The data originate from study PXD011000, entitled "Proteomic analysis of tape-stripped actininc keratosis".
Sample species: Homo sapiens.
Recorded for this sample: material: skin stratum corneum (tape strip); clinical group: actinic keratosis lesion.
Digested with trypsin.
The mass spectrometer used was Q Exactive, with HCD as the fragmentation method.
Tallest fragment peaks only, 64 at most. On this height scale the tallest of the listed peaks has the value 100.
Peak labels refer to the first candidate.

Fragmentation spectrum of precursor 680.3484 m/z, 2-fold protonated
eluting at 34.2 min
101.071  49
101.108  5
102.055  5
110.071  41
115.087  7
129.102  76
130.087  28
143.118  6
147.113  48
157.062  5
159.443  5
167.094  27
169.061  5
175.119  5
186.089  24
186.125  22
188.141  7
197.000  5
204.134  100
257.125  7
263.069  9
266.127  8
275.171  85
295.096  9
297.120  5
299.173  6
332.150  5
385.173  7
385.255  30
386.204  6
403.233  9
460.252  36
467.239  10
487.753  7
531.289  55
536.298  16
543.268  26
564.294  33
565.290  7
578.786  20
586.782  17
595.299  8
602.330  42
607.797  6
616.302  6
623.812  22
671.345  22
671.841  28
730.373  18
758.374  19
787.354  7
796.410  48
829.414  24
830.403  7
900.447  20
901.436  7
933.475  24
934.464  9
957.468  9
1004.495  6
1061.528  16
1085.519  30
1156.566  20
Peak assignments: y2 at 204.134; y3 at 275.171; y1-H2O at 129.102; y6 at 531.289; immonium Q at 101.071; y8 at 796.410; y1 at 147.113; y7 at 602.330; immonium H at 110.071; y5 at 460.252; b6 at 564.294; b11 at 1085.519; p-NH3²⁺ at 671.841; y1-NH3 at 130.087; b11²⁺ at 543.268; y9 at 933.475; int(GQ) at 186.089; b8 at 829.414; y13²⁺ at 623.812; y2-H2O at 186.125; p-H2O²⁺ at 671.345; b9 at 900.447; b12 at 1156.566; b12²⁺ at 578.786; b7 at 758.374; a7 at 730.373; y12-NH3²⁺ at 586.782; a6 at 536.298; y11 at 1061.528; y9²⁺ at 467.239; y4 at 403.233; b10 at 957.468; y12²⁺ at 595.299; int(H[+57.0215]A) at 266.127; int(QGA) at 257.125; a2 at 143.118; b3 at 299.173; y10 at 1004.495; y4-NH3 at 386.204; int(HH[+57.0215]) at 332.150; immonium K at 101.108
Shortlist:
  LGQGAHH[+57.0215]AAGQAGK (90%)
PTMs: carbamidomethylation on H7 | Explained intensity: 85% | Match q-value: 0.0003 | Protein match: Suprabasin (SBSN, Q6UWP8) | Residues: 512-525 | Organism: Homo sapiens